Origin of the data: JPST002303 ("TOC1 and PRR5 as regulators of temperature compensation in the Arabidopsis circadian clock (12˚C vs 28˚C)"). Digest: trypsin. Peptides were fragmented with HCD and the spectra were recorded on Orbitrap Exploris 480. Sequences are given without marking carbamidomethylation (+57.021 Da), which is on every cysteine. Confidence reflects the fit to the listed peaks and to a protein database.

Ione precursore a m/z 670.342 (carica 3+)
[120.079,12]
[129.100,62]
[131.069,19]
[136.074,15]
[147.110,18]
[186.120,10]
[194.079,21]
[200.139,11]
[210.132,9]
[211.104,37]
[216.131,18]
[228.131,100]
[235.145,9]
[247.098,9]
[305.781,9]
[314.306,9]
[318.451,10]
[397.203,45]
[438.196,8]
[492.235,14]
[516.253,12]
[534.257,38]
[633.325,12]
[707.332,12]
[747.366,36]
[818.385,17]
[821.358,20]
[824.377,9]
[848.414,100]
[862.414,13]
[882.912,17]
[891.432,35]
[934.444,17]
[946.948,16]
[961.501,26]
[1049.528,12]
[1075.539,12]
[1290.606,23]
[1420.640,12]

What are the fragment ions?
120.079 is Imm-F | 129.100 is y_1-H2O | 136.074 is Imm-Y | 147.110 is y_1 | 200.139 is a_2 | 211.104 is b_2-NH3 | 216.131 is SK internal | 228.131 is b_2 | 397.203 is y_3 | 492.235 is FSKE internal | 516.253 is y_4-H2O | 534.257 is y_4 | 633.325 is y_5 | 747.366 is y_6 | 848.414 is y_7 | 882.912 is y_15-NH3 2+ | 891.432 is y_15 2+ | 934.444 is b_8 | 946.948 is y_16-NH3 2+ | 961.501 is y_8 | 1075.539 is y_9

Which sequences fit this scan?
VQFSKETNNLTNVHSYK, 0.99